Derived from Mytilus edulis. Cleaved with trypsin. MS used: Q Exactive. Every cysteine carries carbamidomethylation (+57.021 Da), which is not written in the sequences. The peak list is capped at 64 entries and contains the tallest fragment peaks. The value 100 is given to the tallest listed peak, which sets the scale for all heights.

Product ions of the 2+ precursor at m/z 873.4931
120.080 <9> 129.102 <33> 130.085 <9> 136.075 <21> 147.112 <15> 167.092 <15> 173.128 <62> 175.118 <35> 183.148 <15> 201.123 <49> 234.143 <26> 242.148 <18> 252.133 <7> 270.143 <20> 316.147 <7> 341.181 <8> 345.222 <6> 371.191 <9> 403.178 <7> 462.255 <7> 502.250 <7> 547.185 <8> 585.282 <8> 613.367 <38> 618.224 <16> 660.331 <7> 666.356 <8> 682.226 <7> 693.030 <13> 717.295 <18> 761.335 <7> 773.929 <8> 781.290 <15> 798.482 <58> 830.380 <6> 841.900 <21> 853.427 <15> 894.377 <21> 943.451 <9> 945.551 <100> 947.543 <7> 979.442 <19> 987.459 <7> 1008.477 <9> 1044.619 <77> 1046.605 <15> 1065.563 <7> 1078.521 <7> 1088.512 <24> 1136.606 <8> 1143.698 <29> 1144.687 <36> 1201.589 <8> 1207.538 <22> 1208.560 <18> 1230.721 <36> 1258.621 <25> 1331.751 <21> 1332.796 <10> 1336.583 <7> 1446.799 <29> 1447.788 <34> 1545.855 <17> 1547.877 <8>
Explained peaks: 120.08: Imm-F; 173.13: a2; 175.12: y1; 201.12: b2; 316.15: int(VDT); 585.28: b6-H2O; 613.37: y5; 798.48: y7; 945.55: y8; 1044.62: y9; 1143.70: y10; 1230.72: y11; 1331.75: y12; 1446.80: y13; 1545.86: y14
Rank 1: TVVDTSVVFGKPLVER, firm
Molecular formula: C79H132N20O24; Monoisotopic mass: 1744.9723 Da; Mass error: -0.4 ppm; Share of listed intensity explained: 46%; Bond coverage: 10 of 15; Residues the ladder does not order: T1-V2, G10-K11, P12-E15